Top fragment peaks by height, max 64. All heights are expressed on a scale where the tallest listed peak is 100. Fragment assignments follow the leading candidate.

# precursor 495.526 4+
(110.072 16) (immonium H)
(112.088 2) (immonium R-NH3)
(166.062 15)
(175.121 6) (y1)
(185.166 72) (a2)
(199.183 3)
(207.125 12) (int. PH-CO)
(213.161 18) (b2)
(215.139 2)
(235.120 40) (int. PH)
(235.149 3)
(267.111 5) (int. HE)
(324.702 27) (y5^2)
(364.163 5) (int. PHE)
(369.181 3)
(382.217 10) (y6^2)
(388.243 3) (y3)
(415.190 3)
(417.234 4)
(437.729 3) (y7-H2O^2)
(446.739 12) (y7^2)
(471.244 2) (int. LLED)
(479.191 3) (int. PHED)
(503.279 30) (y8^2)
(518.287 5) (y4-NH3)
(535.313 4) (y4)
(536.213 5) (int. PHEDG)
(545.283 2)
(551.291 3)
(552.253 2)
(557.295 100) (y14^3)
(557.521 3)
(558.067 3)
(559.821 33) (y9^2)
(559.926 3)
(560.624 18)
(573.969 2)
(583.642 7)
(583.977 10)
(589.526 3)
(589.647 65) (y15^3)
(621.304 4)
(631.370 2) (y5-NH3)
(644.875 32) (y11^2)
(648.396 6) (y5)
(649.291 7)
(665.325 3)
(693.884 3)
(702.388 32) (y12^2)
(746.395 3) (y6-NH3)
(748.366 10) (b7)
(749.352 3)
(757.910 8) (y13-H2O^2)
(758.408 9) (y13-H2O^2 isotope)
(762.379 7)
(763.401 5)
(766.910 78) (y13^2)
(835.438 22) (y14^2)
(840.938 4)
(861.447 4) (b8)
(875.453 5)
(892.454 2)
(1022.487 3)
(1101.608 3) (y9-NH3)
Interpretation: VIPHEDGILLEDIFGRR (very strong, 99%)
Formula: C89H143N25O26; Explained intensity: 84%; Backbone bonds with an ion: 14 of 16; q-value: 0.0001; Source protein: Predicted RNA-binding protein (SAMN02745219_00572, A0A1M6C2Q7); Residues: 24-40; Neutral mass: 1978.075 Da

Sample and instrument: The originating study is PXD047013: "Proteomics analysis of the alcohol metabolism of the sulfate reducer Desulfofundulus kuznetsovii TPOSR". Derived from Desulfofundulus sp. TPOSR. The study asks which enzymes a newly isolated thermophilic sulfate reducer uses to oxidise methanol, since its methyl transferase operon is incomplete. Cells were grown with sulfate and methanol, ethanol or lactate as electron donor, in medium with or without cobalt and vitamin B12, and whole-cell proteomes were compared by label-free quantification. Experimental condition: strain: TPOSR (DSM 110707); genome: GCF_011393055.1; material: cells; treatment: lactate (20 mM) as electron donor; time: mid-exponential phase. The protease used was trypsin. MS/MS on Orbitrap Exploris 480, fragmentation by HCD.